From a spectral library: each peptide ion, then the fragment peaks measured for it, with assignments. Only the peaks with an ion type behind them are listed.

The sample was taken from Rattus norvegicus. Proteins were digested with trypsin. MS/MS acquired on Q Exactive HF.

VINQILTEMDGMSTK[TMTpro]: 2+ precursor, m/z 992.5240
<peaks>
(827.4622 999) "y5",
(243.1090 837) "internal NQ",
(1303.6212 800) "y9",
(639.4004 788) "y3",
(1416.7051 755) "y10",
(1073.5306 707) "y7",
(455.2617 673) "b4",
(942.4894 663) "y6",
(356.1933 628) "internal INQ",
(451.3203 589) "y1",
(1202.5724 479) "y8",
(552.3682 410) "y2",
(185.1649 318) "a2",
(568.3461 315) "b5",
(213.1599 283) "b2",
(327.2021 258) "b3",
(770.4407 227) "y4",
(469.2773 216) "internal INQI",
(551.3174 145) "b5-NH3",
(305.2148 141) "cleaved tag",
(1398.6968 138) "y10-H2O",
(1184.5613 134) "y8-H2O",
(1529.7891 127) "y11",
(1285.6102 115) "y9-H2O",
(438.2343 113) "b4-NH3",
(540.3511 113) "a5",
(228.1345 72) "internal IN",
(242.1503 60) "internal QI",
(681.4310 55) "b6",
(809.4513 51) "y5-H2O",
(214.1553 49) "internal QI-CO",
(1055.5179 49) "y7-H2O"
</peaks>
Chance of being right: 0.99

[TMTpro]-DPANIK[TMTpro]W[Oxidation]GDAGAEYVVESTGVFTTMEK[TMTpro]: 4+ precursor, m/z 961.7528
<peaks>
(1247.7604 999) "b6",
(1950.0217 769) "b13",
(2113.0852 676) "b14",
(2212.1538 608) "b15",
(580.3626 409) "y2",
(812.4506 293) "y4",
(711.4031 289) "y3",
(1820.9791 275) "b12",
(451.3198 262) "y1",
(1060.5667 250) "y6",
(913.4982 247) "y5",
(1932.0107 243) "b13-H2O",
(2311.2214 239) "b16",
(1621.8837 226) "b9",
(1692.9214 216) "b10",
(420.2413 209) "b1",
(2095.0742 208) "y16",
(1749.9417 174) "b11",
(2194.1428 172) "b15-H2O",
(136.0756 158) "imm Y",
(1449.8354 148) "b7",
(2440.2654 135) "b17",
(702.3750 89) "b4",
(120.0807 82) "imm F",
(1802.9677 75) "b12-H2O",
(815.4583 70) "b5",
(2293.2092 70) "b16-H2O",
(1216.6569 67) "y8",
(2667.3557 60) "b20-H2O",
(1506.8564 60) "b8",
(1731.9282 51) "y13",
(588.3317 49) "b3",
(1674.9125 46) "b10-H2O",
(562.3522 45) "y2-H2O",
(2422.2542 43) "b17-H2O",
(2685.3645 41) "b20",
(1922.0286 39) "a13",
(305.2142 38) "cleaved tag",
(828.5267 38) "internal PANIK[TMTpro]",
(1219.7656 37) "a6",
(2527.2932 35) "b18",
(1159.6367 33) "y7",
(2509.2820 32) "b18-H2O",
(229.1181 31) "internal VE",
(1603.8715 31) "b9-H2O",
(2184.1589 30) "a15",
(1431.8232 29) "b7-H2O",
(794.4429 24) "y4-H2O",
(2784.4326 22) "b21"
</peaks>
Chance of being right: 0.90